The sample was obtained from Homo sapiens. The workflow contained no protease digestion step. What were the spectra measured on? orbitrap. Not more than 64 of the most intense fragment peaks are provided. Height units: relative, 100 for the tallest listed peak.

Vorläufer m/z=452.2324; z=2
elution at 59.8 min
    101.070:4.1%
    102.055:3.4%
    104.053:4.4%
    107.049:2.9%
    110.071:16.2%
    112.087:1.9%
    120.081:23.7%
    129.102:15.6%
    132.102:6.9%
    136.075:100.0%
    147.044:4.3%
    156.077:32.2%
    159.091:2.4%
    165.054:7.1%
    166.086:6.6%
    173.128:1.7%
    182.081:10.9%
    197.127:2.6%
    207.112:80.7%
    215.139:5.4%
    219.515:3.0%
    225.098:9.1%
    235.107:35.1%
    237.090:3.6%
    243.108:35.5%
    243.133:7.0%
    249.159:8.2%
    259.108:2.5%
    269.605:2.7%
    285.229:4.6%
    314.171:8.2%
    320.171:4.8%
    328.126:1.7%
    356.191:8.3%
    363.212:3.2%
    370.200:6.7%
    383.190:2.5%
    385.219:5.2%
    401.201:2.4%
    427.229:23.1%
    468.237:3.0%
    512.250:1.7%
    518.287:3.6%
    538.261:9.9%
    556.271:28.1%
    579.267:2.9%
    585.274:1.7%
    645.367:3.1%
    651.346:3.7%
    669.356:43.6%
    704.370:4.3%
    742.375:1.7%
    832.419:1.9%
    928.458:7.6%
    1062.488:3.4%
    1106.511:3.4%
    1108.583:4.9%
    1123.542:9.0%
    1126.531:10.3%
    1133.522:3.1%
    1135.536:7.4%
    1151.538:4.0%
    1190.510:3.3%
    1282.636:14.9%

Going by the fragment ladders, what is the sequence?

Converting the precursor at m/z 452.2324 (2+) to neutral mass gives 902.450 Da.

y series (read from the C-terminus; start 19.018, water plus a proton):
y1 156.077: +137.059 = H
y2 243.108: +87.031 = S
y3 356.191: +113.083 = L/I
y4 427.229: +71.038 = A
y5 556.271: +129.042 = E
y6 669.356: +113.085 = L/I
y7 832.419: +163.063 = Y
End of the y ladder to MH+: 71.04 = A

matched_peptide = AYLEALSH; calculated_mass = 902.450 Da. Note that the steps do not separate L from I.

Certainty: 0.99
Annotated peaks: 156.08 [y1] | 243.11 [y2] | 356.19 [y3] | 427.23 [y4] | 556.27 [y5] | 669.36 [y6] | 832.42 [y7] | 235.11 [b2] | 225.10 [y2-H2O] | 538.26 [y5-H2O] | 651.35 [y6-H2O] | 207.11 [a2] | 215.14 [internal LE-CO] | 243.13 [internal LE] | 314.17 [internal LEA] | 401.20 [internal EALS] | 102.06 [imm(E)] | 110.07 [imm(H)] | 136.08 [imm(Y)]